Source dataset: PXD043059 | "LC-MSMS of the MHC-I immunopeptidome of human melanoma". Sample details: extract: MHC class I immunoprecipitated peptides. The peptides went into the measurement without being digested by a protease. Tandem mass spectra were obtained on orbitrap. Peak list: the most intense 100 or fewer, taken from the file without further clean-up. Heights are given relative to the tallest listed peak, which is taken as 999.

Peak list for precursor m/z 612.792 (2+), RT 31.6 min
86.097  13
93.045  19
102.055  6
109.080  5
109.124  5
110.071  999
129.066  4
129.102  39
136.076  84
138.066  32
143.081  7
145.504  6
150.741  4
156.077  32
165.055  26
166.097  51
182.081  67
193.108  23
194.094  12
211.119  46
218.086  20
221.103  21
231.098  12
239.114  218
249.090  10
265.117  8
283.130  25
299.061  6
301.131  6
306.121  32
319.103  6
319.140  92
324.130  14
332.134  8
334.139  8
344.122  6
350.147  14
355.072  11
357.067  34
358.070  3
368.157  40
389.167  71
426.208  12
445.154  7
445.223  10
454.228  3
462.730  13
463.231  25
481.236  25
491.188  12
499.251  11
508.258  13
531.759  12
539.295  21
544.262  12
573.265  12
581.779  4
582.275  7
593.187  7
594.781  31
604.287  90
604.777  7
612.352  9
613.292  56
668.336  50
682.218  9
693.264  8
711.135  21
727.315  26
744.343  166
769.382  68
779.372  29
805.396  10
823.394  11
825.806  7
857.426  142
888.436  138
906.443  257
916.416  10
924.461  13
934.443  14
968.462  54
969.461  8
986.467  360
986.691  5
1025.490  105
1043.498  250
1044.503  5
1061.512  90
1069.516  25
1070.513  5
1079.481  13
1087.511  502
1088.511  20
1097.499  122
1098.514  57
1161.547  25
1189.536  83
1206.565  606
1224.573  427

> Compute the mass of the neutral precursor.
Computed: 1223.569 Da. Method: (m/z − 1.00728) × 2.

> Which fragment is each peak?
182.081: y1 +Y
319.140: y2 +H
491.188: y4 +GD
744.343: y6 +PR
857.426: y7 +L
986.467: y8 +E
1087.511: y9 +T
544.262: y9²⁺
239.114: b2 +HT
368.157: b3 +E
481.236: b4 +L
906.443: b8
1043.498: b9 +H
301.131: y2-H2O
727.315: y6-NH3
968.462: y8-H2O
221.103: b2-H2O
350.147: b3-H2O
463.231: b4-H2O
888.436: b8-H2O
1025.490: b9-H2O
211.119: a2
1224.573: precursor
231.098: TE internal
426.208: PRGD internal
86.097: Imm-L/I
102.055: Imm-E
110.071: Imm-H
136.076: Imm-Y
969.461: y8-H2O 13C
1044.503: b9 13C
1088.511: y9 13C

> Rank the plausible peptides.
{"HTELPRGDHY": 0.99}

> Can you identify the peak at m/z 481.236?
m/z 481.236, ion b4, the first 4 residues (HTEL), charge 1+.

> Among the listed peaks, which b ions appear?
b2, b3, b4, b8 and b9.

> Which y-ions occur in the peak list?
y1, y2, y4, y6, y7, y8 and y9.